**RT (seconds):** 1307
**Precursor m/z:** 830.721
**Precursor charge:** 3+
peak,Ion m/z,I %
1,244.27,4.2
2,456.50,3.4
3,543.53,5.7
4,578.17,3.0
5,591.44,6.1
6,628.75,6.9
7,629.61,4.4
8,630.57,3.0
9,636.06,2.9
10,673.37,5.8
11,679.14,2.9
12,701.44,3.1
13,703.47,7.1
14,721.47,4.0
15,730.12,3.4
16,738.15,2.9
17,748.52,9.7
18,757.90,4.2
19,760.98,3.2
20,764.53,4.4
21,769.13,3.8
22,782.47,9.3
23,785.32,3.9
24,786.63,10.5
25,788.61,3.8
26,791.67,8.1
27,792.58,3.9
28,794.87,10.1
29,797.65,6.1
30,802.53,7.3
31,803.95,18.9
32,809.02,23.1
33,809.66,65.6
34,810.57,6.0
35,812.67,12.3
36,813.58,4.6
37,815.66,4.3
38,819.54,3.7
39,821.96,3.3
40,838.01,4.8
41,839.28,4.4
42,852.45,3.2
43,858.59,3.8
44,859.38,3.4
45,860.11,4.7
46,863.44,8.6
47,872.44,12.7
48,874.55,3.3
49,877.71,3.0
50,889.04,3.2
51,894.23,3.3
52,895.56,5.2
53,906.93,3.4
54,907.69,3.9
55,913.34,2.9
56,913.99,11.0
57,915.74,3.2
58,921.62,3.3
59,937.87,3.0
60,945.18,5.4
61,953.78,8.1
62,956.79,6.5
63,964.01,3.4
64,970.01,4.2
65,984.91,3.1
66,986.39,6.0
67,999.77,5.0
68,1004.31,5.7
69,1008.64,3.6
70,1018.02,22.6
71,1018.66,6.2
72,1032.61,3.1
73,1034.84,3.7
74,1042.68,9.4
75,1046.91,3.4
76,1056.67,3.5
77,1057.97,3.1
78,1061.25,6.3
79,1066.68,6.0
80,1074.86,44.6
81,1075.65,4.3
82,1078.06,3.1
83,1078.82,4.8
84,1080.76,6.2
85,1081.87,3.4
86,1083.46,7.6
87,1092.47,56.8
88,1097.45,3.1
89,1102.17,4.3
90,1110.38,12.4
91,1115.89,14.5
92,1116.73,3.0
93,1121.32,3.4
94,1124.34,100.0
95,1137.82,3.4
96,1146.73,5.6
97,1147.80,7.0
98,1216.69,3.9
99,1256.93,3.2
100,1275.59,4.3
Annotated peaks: 244.27: y2, 748.52: y6, 1146.73: y9, 953.78: b16²⁺, 1018.02: b17²⁺, 1074.86: b18²⁺, 1124.34: b19²⁺, 782.47: b20³⁺
Putative IDs:
#1 SM(ox)TSGRGTYQMQFNHYEIVPK [90%]
#2 SMTSGRGTYQM(ox)QFNHYEIVPK [10%]
Positional isomers that this scan does not fully resolve.
Modified residues: oxidation on M2; Molecular formula: C108H164N30O34S2; Calculated monoisotopic mass: 2489.1468 Da; Matched intensity: 25%; Bond coverage: 7 of 20; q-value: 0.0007; From protein: Elongation factor G (fusA, Q4AAQ6); Protein positions: 658-678; Organism: Mesomycoplasma hyopneumoniae; Residues whose order the peaks leave open: S1-Q12, F13-H15

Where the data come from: Species listed for the study: Mesomycoplasma hyopneumoniae J and Mesomycoplasma hyopneumoniae 7448. Conditions of this sample: strain: 7448; treatment: control (no stress). Proteins were cut into peptides with trypsin. Fragmentation by CID; spectra measured on LTQ Orbitrap Elite. Fragment masses are of low resolution, good to about 0.5 m/z.